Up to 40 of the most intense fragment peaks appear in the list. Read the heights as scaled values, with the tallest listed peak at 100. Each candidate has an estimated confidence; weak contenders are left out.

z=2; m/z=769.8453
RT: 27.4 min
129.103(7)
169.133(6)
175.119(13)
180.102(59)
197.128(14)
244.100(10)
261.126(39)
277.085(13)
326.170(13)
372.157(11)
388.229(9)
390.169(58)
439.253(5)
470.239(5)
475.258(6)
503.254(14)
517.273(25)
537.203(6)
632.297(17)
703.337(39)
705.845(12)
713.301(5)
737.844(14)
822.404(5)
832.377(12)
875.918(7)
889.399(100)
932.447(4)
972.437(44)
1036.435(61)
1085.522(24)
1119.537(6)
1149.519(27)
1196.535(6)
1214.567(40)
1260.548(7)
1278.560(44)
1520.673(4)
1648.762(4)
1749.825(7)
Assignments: y1 = 175.119 | y3 = 388.229 | y4 = 517.273 | y5 = 632.297 | y6 = 703.337 | y7 = 832.377 | y8 = 889.399 | y9 = 1036.435 | y10 = 1149.519 | y11 = 1278.560 | y12^2+ = 713.301 | b2 = 261.126 | b3 = 390.169 | b4 = 503.254 | y9-CH4SO = 972.437 | y10-CH4SO = 1085.522 | y11-CH4SO = 1214.567 | y11-H2O = 1260.548 | b2-CH4SO = 197.128 | b3-CH4SO = 326.170 | b3-H2O = 372.157 | b4-CH4SO = 439.253 | a4 = 475.258 | p-CH4SO^2+ = 737.844 | internal M[+15.9949]E = 277.085 | internal M[+15.9949]ELM[+15.9949] = 537.203
Sequence: IM[+15.9949]ELM[+15.9949]GEADENVR (confident, 99%)
Calculated monoisotopic mass: 1537.6752 Da
Mass error: +0.5 ppm
Explained intensity: 82%
Cleavages seen: 11 of 12
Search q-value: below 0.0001
Protein's organism: Sordaria macrospora

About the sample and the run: The sample is from Sordaria macrospora. Cleaved with trypsin.